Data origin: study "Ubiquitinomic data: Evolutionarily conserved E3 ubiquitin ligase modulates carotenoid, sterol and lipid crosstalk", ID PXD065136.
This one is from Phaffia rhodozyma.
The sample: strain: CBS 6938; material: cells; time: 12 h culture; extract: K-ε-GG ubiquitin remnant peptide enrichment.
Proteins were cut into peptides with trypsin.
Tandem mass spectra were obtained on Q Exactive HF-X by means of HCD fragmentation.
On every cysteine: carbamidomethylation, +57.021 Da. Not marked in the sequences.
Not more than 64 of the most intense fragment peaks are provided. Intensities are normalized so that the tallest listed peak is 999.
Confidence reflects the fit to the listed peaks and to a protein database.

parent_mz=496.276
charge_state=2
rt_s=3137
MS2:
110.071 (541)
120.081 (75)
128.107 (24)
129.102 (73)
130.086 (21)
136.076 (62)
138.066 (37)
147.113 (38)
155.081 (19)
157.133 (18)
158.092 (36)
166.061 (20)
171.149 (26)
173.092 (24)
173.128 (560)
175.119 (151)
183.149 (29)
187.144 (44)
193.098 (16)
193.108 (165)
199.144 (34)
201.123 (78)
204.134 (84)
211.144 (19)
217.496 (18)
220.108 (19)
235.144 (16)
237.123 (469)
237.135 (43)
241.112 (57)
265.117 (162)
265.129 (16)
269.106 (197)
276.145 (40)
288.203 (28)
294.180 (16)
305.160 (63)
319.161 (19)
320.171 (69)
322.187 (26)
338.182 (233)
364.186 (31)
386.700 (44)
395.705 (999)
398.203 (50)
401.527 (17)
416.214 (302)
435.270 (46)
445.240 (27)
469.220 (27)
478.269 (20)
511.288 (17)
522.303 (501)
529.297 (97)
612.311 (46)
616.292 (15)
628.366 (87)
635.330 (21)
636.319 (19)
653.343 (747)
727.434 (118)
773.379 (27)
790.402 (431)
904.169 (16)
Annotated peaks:
y1-H2O	129.102
y1-NH3	130.086
immonium Y	136.076
y1	147.113
y2	204.134
a2	237.123
b2	265.117
y3	319.161
b3	364.186
y4-H2O	398.203
y4	416.214
b4-H2O	445.240
y5-H2O	511.288
y5	529.297
y6	628.366
y7	727.434
Peptide call: TYVVLPDGK, high, 99%
Modified residues: none; Elemental formula: C46H74N10O14; Matched intensity: 22%; Backbone bonds with an ion: 7 of 8; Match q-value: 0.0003; Precursor neutral mass: 990.537 Da
Apparently also in the isolation window: TVHMSLFR (2+, m/z 495.76): y1 175.119, b2 201.123, y2 322.187, b3 338.182, y3 435.270, b4 469.220, y4 522.303, y5 653.343, y6 790.402